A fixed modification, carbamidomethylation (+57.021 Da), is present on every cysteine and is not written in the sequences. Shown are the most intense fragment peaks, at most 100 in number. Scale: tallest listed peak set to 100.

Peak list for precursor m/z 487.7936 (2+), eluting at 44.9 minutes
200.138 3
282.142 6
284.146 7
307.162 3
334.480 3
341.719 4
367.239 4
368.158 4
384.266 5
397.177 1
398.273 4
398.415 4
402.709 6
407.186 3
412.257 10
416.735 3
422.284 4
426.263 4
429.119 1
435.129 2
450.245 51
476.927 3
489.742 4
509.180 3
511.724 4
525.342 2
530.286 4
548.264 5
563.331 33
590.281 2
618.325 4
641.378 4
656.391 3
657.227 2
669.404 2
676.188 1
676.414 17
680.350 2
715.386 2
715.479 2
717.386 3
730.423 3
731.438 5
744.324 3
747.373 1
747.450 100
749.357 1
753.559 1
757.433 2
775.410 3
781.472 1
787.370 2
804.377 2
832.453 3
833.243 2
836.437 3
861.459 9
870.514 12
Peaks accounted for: a2+ at 200.138, b3-NH3+ at 282.142, b4+ at 412.257, y4+ at 450.245, b5+ at 525.342, y5+ at 563.331, y6+ at 676.414, y7-NH3+ at 730.423, y7+ at 747.450
Interpretation: NIALLGAFR
Confidence: high
Not ruled out: n/a
Molecular formula: C45H75N13O11; Calculated monoisotopic mass: 973.5709 Da; Mass error: +1.8 ppm; Explained intensity: 58%; Bond coverage: 4 of 8; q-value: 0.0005; Protein: OmdA-family protein (CCNA_01299, A0A0H3C7M3); Protein positions: 64-72; Residues the ladder does not order: N1-I2, G6-R9

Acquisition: The material is from Caulobacter vibrioides NA1000. Sample details: strain: NA1000; medium: PYE. Digest: trypsin. Acquired on timsTOF Pro.